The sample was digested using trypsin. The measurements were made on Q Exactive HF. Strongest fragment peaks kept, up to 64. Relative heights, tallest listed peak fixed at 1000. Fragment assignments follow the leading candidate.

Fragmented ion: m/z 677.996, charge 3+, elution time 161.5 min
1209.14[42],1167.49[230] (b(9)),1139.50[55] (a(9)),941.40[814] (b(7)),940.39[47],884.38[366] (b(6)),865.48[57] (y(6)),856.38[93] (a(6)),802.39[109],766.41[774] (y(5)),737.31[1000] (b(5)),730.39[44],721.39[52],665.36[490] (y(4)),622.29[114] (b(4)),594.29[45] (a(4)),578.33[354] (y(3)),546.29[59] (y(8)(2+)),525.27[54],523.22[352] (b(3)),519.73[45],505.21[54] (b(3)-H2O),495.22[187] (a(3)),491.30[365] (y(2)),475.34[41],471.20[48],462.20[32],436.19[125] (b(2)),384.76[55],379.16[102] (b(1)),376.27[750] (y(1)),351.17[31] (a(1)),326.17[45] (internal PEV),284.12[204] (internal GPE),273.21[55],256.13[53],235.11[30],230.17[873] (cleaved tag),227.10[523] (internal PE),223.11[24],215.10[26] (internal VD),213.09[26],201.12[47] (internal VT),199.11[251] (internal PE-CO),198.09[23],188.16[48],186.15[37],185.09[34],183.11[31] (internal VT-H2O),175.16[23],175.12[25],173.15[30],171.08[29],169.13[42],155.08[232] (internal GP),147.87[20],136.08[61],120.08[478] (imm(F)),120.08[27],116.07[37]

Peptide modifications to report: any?
Yes, the following: a TMT 6/10/11-plex tag on the N-terminus, methylthio (MMTS) blocking on C1 and a TMT 6/10/11-plex tag on K15.

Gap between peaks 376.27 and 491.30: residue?
A residue mass of 115.03, that of aspartate (D), matches the observed gap of 115.03.

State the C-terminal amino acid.
K, lysine.

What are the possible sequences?
[TMT6plex]-C[Methylthio]GSVDFGPEVTSSDK[TMT6plex] (0.99)